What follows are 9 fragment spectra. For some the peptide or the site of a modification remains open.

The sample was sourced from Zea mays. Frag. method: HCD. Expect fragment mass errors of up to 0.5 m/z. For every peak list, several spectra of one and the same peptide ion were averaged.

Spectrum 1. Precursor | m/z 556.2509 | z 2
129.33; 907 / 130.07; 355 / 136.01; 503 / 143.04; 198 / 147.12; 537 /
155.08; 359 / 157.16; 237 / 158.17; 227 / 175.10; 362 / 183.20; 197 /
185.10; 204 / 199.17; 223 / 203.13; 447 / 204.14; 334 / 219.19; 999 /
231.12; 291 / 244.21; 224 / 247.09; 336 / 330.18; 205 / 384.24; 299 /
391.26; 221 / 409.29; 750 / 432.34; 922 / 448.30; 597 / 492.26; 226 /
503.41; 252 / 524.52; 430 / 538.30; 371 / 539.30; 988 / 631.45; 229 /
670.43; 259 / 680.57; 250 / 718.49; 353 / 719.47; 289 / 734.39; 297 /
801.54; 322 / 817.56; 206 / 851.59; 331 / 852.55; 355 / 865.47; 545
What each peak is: 147.12 y1+ +K, 432.34 y4+ +PMG, 503.41 y5+ +A, 631.45 y7+ +GA, 718.49 y8+ +S, 865.47 y9+ +M(+15.99), 247.09 b2+ +M(+15.99)V, 538.30 b5+ +M(+15.99)SG, 680.57 b7+ +AA, 219.19 a2+
Ranking:
1. M(+15.99)VM(+15.99)SGAAPMGK: high

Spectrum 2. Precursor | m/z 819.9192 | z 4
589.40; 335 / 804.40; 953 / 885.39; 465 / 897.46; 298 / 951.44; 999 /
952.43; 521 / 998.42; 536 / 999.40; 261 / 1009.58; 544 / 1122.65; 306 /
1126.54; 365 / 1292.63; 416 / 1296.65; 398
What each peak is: 804.40 y7+, 951.44 y8+ +F, 589.40 y10++ +LL, 1292.63 y11+ +D, 885.39 b7+, 998.42 b8+ +I, 1126.54 b9+ +Q, 1296.65 b11+ +AV, 952.43 y8+ M+1, 999.40 b8+ M+1
Ranking:
1. NDWSRPEIQAVYDSPLLDLLFHGAQVHR: high

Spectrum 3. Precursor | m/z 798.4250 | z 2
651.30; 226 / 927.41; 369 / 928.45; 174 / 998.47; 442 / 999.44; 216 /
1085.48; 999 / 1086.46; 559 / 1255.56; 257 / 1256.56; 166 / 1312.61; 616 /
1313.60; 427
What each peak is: 651.30 y5+, 927.41 y7+ +EF, 998.47 y8+ +A, 1085.48 y9+ +S, 1255.56 y11+ +GL, 1312.61 y12+ +G, 928.45 y7+ M+1, 999.44 y8+ M+1, 1086.46 y9+ M+1, 1256.56 y11+ M+1, 1313.60 y12+ M+1
Ranking:
1. LGIGGLSAEFTDIFR: high

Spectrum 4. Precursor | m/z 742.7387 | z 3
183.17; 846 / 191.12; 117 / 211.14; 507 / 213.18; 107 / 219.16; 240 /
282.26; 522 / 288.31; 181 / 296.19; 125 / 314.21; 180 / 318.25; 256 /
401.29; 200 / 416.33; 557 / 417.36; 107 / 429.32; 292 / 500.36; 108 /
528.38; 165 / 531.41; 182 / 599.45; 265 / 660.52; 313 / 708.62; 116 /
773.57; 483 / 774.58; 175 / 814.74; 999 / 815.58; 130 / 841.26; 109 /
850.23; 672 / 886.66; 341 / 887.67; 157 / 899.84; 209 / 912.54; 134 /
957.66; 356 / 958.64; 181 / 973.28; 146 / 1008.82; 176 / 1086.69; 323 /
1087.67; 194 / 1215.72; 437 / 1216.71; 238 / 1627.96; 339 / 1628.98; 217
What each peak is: 416.33 y3+ +IRK, 531.41 y4+ +D, 660.52 y5+ +E, 773.57 y6+ +L, 886.66 y7+ +L, 957.66 y8+ +A, 1086.69 y9+ +E, 1215.72 y10+ +E, 708.62 y12++ +TV, 1627.96 y14+ +PD, 814.74 y14++, 850.23 y15++ +A, 899.84 y16++ +V, 973.28 y17++ +F, 1008.82 y18++ +A, 211.14 b2+ +PL, 282.26 b3+ +A, 429.32 b4+ +F, 528.38 b5+ +V, 599.45 b6+ +A, 912.54 b9+ +PDT, 841.26 y15-H2O++, 183.17 a2+, 401.29 a4+, 500.36 a5+, 417.36 y3+ M+1, 774.58 y6+ M+1, 887.67 y7+ M+1, 958.64 y8+ M+1, 1087.67 y9+ M+1, 1216.71 y10+ M+1, 1628.98 y14+ M+1
Ranking:
1. PLAFVAPDTVEEALLEDIRK: very high

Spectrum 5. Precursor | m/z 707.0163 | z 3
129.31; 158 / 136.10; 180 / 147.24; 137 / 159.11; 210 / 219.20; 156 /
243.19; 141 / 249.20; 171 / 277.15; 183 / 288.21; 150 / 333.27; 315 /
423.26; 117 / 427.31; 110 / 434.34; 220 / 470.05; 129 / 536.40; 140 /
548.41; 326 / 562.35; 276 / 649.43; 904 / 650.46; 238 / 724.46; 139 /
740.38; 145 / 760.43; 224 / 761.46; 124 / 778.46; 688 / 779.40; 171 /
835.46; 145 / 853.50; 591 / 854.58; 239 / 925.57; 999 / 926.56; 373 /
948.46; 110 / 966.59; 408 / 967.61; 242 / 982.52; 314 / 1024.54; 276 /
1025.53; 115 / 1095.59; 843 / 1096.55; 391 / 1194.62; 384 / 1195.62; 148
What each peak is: 147.24 y1+ +K, 333.27 y2+ +W, 434.34 y3+ +T, 562.35 y5+ +GA, 649.43 y6+ +S, 778.46 y7+ +E, 925.57 y8+ +F, 1024.54 y9+ +V, 536.40 b5+, 724.46 b7+ +ST, 853.50 b8+ +E, 427.31 b8++, 966.59 b9+ +L, 1095.59 b10+ +E, 548.41 b10++, 1194.62 b11+ +V, 760.43 y7-H2O+, 835.46 b8-H2O+, 159.11 immonium W, 650.46 y6+ M+1, 854.58 b8+ M+1, 926.56 y8+ M+1, 967.61 b9+ M+1, 1025.53 y9+ M+1, 1096.55 b10+ M+1, 1195.62 b11+ M+1
Ranking:
1. LN(+0.98)GLHSTELEVFESGATWK: very high

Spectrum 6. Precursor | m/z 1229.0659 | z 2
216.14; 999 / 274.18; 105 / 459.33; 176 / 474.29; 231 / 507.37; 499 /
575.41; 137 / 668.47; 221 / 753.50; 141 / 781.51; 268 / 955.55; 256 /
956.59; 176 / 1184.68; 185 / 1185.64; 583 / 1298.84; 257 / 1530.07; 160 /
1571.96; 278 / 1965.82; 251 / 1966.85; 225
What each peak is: 507.37 y4+, 1185.64 y10+, 1298.84 y11+ +I, 1571.96 y13+ +SW, 1965.82 y17+, 216.14 b2+ +NT, 474.29 b4-H2O+, 668.47 b6-H2O+, 955.55 y8+ or b9-H2O+, 1966.85 y17+ M+1
Ranking:
1. NTEFPPAESWITEGDYISWSK: high

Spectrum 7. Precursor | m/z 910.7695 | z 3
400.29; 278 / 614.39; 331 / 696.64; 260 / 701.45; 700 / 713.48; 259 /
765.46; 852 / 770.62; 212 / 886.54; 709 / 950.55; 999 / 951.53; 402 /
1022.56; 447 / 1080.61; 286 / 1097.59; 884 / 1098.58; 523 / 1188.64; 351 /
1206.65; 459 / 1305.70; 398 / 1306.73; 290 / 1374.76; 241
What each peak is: 765.46 y7+, 950.55 y9+ +NA, 1097.59 y10+ +F, 400.29 b3+ +NVW, 614.39 b5+ +DV, 770.62 b7+ +VG, 1022.56 b9+ +HD, 1206.65 b11+ +PS, 1305.70 b12+ +V, 696.64 b13++ +S, 1080.61 y10-NH3+, 1188.64 b11-H2O+, 1374.76 b13-H2O+, 713.48 b6+ or y13++, 951.53 y9+ M+1, 1098.58 y10+ M+1, 1306.73 b12+ M+1
Ranking:
1. NVWDVVGHDPSVSQLFNAGM(+15.99)VADTR: high

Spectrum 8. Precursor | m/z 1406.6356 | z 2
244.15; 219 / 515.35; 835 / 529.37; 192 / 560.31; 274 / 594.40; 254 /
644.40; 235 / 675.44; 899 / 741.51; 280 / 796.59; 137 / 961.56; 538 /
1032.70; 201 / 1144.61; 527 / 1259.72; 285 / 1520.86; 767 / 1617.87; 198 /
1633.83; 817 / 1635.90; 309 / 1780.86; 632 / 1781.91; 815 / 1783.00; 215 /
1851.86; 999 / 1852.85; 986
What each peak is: 515.35 y5+, 675.44 y6+ +C(+57.02), 1144.61 y10+, 1633.83 y15+, 1780.86 y16+ +F, 1851.86 y17+ +A, 961.56 b9+, 1032.70 b10+ +A, 1781.91 y16+ M+1, 1852.85 y17+ M+1
Ranking:
1. M(+15.99)APNEVFGVAFNGGFNQPIMC(+57.02)GGEPR: low

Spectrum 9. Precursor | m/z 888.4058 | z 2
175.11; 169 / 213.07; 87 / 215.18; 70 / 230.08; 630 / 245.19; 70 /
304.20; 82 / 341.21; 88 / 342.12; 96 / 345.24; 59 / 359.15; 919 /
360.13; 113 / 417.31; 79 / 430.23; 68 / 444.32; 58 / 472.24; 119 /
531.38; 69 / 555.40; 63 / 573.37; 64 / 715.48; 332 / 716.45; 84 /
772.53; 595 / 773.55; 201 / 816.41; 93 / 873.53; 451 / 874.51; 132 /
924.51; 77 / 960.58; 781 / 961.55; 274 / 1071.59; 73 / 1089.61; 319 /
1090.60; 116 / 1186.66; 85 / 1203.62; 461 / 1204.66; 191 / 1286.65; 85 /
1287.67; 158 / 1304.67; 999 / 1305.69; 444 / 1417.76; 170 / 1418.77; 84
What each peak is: 175.11 y1+ +R, 304.20 y2+ +E, 417.31 y3+ +L, 531.38 y4+ +N, 715.48 y6+ +PS, 772.53 y7+ +G, 873.53 y8+ +T, 960.58 y9+ +S, 1089.61 y10+ +E, 1203.62 y11+ +N, 1304.67 y12+ +T, 1417.76 y13+ +I, 230.08 b2+ +ND, 359.15 b3+ +E, 472.24 b4+ +I, 573.37 b5+ +T, 816.41 b7+ +NE, 1071.59 y10-H2O+, 1186.66 y11-NH3+, 1286.65 y12-H2O+, 1287.67 y12-NH3+, 213.07 b2-NH3+, 341.21 b3-H2O+, 342.12 b3-NH3+, 555.40 b5-H2O+, 444.32 a4+, 360.13 b3+ M+1, 716.45 y6+ M+1, 773.55 y7+ M+1, 874.51 y8+ M+1, 961.55 y9+ M+1, 1090.60 y10+ M+1, 1204.66 y11+ M+1, 1305.69 y12+ M+1, 1418.77 y13+ M+1
Ranking:
1. NDEITNESTGPSNLER: very high